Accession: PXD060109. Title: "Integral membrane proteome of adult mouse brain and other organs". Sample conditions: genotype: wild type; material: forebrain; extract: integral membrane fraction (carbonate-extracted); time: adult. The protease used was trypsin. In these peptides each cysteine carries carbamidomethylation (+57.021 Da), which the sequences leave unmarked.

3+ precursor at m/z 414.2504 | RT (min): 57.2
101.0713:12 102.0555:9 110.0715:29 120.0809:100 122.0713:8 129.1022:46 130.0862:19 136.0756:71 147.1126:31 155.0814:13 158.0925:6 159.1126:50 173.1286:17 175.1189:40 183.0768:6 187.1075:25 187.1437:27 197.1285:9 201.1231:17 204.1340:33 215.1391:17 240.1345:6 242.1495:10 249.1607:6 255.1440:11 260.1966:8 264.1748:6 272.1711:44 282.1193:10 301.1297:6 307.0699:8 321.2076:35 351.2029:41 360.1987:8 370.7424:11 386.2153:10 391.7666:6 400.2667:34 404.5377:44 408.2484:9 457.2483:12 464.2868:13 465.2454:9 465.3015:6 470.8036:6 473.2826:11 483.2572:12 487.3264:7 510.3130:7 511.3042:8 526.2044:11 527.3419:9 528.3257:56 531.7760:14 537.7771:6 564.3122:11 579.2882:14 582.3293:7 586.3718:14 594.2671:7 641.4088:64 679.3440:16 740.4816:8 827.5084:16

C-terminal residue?
Arginine, R.

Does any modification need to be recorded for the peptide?
No, there is none to report.

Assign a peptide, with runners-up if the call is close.
QATISVLQKPR
Confidence in the match: 0.99

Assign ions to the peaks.
101.07 → a1
158.09 → y1-NH3
175.12 → y1
183.08 → b2-NH3
255.14 → y2-NH3
272.17 → y2
321.21 → y5++
370.74 → y6++
400.27 → y3
408.25 → prec-H2O+++
470.80 → y8++
483.26 → b5-H2O
510.31 → y4-H2O
528.33 → y4
582.33 → b6-H2O
641.41 → y5
740.48 → y6
827.51 → y7

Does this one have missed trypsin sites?
It has none.

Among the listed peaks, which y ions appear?
y1, y2, y3, y4, y5, y6, y7 and y8.

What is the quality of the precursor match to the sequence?
Compared with the calculated m/z (414.2506), the error amounts to -0.4 ppm.

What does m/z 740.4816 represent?
Ion y6 is the peak at m/z 740.4816: the last 6 residues (VLQKPR), charge 1+.